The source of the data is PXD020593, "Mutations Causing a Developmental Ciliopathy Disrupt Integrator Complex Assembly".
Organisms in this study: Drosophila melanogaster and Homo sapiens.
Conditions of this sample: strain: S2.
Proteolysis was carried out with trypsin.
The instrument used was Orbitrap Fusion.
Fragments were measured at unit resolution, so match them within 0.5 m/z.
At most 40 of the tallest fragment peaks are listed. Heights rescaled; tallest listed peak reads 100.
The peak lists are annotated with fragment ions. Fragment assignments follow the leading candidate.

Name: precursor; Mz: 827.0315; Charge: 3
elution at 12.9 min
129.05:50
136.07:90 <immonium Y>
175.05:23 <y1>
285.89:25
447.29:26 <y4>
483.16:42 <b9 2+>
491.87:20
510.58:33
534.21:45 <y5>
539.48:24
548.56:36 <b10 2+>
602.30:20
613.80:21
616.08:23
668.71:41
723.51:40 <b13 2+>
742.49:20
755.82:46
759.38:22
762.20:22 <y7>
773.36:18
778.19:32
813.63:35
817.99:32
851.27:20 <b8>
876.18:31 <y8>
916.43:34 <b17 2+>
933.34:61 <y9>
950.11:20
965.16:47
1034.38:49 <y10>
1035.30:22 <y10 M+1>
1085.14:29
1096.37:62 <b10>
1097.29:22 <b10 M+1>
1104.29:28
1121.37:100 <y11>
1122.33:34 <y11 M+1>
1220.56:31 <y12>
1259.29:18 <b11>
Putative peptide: AMQPHSAQNMYVSTGNNNSGNTR (near certain, 99%)
Molecular formula: C98H155N35O37S2
Intensity explained: 58%
Bonds covered: 13 of 22
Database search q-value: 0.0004
Protein: Eukaryotic translation initiation factor 4G1, isoform A (eIF4G1, O61380)
Protein positions: 17-39
Observed mass: 2478.073 Da
Order not shown by the fragments: A1-Q8, G20-T22